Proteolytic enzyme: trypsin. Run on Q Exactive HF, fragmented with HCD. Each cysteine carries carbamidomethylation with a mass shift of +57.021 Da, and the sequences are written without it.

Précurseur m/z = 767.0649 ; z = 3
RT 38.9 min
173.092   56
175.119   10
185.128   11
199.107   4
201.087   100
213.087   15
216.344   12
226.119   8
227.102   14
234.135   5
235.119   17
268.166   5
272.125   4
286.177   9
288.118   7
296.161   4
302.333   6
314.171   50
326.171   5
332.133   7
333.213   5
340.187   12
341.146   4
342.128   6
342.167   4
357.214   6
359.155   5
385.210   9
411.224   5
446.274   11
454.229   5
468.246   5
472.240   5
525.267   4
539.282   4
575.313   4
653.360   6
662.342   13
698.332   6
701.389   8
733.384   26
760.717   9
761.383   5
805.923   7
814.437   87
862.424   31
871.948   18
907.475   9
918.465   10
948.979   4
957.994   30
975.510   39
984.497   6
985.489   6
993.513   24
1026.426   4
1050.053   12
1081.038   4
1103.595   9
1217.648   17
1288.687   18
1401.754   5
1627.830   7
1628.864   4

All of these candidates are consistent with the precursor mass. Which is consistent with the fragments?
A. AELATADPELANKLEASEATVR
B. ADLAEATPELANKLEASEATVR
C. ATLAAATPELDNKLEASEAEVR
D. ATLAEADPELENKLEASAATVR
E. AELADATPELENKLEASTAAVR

Best fit: A
b and y ion matches: 21 for A, 13 for B, 6 for C, 11 for D and 11 for E.

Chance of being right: 0.99
Fragment matches: 201.087: b2 | 814.437: y15(2+) | 173.092: a2 | 314.171: b3 | 975.510: y9 | 862.424: y8 | 957.994: y18(2+) | 733.384: y7 | 993.513: y19(2+) | 1288.687: y12 | 871.948: y16(2+) | 1217.648: y11 | 213.087: internal DP | 227.102: internal PE | 662.342: y6 | 1050.053: y20(2+) | 340.187: internal PEL | 185.128: internal LA | 446.274: y4 | 918.465: b18-H2O(2+) | 175.119: y1 | 286.177: a3 | 907.475: y17(2+) | 1103.595: y10 | 385.210: b4 | 701.389: y13(2+) | 805.923: y15-NH3(2+) | 288.118: internal TAD | 342.128: internal DPE | 357.214: a4 | 984.497: y19-H2O(2+) | 653.360: internal PELANK | 411.224: internal PELA | 761.383: precursor-NH3(3+) | 1401.754: y13 | 359.155: internal ATAD | 468.246: b5-H2O | 296.161: b3-H2O | 539.282: b6-H2O | 525.267: internal PELAN | 199.107: internal PE-CO | 948.979: y18-H2O(2+) | 575.313: y5